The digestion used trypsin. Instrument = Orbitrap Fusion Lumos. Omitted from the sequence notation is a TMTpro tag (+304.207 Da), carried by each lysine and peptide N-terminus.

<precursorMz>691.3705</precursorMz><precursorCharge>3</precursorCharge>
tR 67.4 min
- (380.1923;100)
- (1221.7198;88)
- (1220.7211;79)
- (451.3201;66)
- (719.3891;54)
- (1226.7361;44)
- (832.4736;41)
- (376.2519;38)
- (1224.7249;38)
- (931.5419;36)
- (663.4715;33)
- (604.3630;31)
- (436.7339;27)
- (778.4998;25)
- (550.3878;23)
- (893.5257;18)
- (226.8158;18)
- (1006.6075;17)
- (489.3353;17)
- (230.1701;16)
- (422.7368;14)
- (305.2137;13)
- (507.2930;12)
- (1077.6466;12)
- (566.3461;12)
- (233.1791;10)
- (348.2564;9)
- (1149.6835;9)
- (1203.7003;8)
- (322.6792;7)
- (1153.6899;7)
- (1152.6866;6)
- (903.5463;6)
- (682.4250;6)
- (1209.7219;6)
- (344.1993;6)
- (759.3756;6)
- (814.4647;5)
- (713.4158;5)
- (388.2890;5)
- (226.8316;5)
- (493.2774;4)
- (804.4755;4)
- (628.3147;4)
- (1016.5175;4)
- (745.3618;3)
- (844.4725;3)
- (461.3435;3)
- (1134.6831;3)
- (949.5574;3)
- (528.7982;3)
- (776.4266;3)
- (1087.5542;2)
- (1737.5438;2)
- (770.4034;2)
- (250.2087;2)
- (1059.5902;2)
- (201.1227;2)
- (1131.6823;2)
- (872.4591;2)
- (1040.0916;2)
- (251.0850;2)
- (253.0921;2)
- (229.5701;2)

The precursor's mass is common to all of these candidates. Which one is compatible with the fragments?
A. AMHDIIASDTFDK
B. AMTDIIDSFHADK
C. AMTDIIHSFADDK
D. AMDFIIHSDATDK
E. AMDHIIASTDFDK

Answer: A
b and y ion matches: 15 for A, 4 for B, 4 for C, 4 for D and 13 for E.

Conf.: confident
Interpreted peaks:
  451.3201 y1
  566.3461 y2
  713.4158 y3
  814.4647 y4
  1016.5175 y6
  1087.5542 y7
  376.2519 b1
  507.2930 b2
  322.6792 b3(2+)
  759.3756 b4
  380.1923 b4(2+)
  872.4591 b5
  436.7339 b5(2+)
  493.2774 b6(2+)
  528.7982 b7(2+)
  348.2564 a1
  844.4725 a5
  305.2137 intact tag